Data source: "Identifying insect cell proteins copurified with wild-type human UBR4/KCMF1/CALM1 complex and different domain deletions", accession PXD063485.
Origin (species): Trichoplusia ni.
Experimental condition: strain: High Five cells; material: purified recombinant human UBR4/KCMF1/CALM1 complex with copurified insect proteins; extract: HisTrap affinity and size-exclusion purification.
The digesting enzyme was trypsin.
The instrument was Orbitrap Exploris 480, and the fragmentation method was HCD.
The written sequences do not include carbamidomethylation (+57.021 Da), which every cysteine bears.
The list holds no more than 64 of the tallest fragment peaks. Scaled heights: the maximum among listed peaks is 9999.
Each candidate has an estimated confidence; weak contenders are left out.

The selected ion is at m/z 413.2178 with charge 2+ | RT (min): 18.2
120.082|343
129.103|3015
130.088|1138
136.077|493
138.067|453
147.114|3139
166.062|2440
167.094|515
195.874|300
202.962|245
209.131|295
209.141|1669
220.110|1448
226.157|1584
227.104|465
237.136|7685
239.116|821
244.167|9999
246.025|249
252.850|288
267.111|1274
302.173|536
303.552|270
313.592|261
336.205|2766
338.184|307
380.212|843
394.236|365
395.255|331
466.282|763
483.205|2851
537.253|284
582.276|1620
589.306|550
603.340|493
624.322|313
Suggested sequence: VHVMDPK
Reliability: 95%
Other candidates: none in contention
Formula: C36H60N10O10S | Theoretical neutral mass: 824.4215 Da | Intensity explained: 71% | Backbone bonds with an ion: 4 of 6 | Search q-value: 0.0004 | Source protein: ATP-dependent helicase brm (LOC113492515, A0A7E5VBY5) | Residues: 742-748 | Taxon: Trichoplusia ni | Observed mass: 824.421 Da
Peak annotations: 147.11: y1 | 244.17: y2 | 589.31: y5 | 237.14: b2 | 336.21: b3 | 582.28: b5 | 129.10: y1-H2O | 130.09: y1-NH3 | 226.16: y2-H2O | 209.14: a2 | 483.21: internal HVMD